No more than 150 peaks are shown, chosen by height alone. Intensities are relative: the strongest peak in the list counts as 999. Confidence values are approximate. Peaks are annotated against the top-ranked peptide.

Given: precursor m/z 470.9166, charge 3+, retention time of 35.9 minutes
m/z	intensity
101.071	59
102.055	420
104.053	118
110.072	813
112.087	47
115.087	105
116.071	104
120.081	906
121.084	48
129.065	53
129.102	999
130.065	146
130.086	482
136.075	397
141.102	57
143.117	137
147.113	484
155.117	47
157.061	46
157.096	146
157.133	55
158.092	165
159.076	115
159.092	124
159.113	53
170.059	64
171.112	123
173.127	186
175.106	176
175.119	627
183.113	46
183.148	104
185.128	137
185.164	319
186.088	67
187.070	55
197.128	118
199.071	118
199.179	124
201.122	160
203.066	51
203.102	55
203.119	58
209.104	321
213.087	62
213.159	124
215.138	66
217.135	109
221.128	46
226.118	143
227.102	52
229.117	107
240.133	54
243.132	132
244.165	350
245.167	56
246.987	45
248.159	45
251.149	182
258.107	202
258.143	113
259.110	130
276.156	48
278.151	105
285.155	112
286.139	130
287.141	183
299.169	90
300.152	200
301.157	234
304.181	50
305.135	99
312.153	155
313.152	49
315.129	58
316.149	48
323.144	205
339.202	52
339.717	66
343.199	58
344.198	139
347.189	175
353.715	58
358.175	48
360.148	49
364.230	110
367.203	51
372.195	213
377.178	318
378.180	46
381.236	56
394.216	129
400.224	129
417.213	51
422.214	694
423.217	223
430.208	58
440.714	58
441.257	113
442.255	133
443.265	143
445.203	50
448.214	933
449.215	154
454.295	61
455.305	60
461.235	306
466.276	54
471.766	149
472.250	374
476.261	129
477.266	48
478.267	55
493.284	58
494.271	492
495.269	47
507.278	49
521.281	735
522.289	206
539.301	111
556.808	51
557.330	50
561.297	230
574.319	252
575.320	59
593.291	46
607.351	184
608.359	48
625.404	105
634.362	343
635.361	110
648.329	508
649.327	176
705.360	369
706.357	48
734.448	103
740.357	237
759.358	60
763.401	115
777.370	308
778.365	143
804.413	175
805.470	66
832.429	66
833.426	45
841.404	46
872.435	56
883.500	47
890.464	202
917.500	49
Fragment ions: y_1 +R = 175.119; y_3 +SD = 377.178; y_4 +A = 448.214; y_5 +L = 561.297; y_6 +S = 648.329; y_7 +E = 777.370; y_8 +L = 890.464; b_2 +HA = 209.104; b_3 +N = 323.144; b_4 +V = 422.214; b_5 +V = 521.281; b_6 +L = 634.362; b_7 +E = 763.401; y_1-NH3 = 158.092; y_3-NH3 = 360.148; y_4-H2O = 430.208; y_6-NH3^2 = 316.149; y_7-H2O = 759.358; y_8-H2O = 872.435; b_3-H2O = 305.135; b_8-H2O = 832.429; b_8-NH3^2 = 417.213; a_4 = 394.216; a_5 = 493.284; ANV internal = 285.155; E immonium = 102.055; H immonium = 110.072; R-NH3 immonium = 112.087; y_3 isotope = 378.180; b_4 isotope = 423.217; y_4 isotope = 449.215; b_5 isotope = 522.289; b_6 isotope = 635.361; y_6 isotope = 649.327; b_8-H2O isotope = 833.426
Best hit: HANVVLESLASDR
Confidence: 0.99
Alternatives: none
Modifications: none
Molecular formula: C59H99N19O21
Calculated mass: 1409.7263 Da
Error: +1.2 ppm
Explained intensity: 36%
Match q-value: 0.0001
Source protein: PUL domain-containing protein (TGGT1_288210, S7UQ70)
Taxon: Toxoplasma gondii
Likely co-fragmented peptide: DKLHLVMINAEK, 3+, precursor 470.93. Ions: y_1 = 147.113; y_2 = 276.156; y_3 = 347.189; y_4 = 461.235; b_4 = 494.271; y_5 = 574.319; b_5 = 607.351; y_6 = 705.360

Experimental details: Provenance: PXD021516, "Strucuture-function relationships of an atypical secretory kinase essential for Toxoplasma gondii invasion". Biological source: Toxoplasma gondii GT1. Digestion enzyme: trypsin. The peptides were measured on Q Exactive Plus.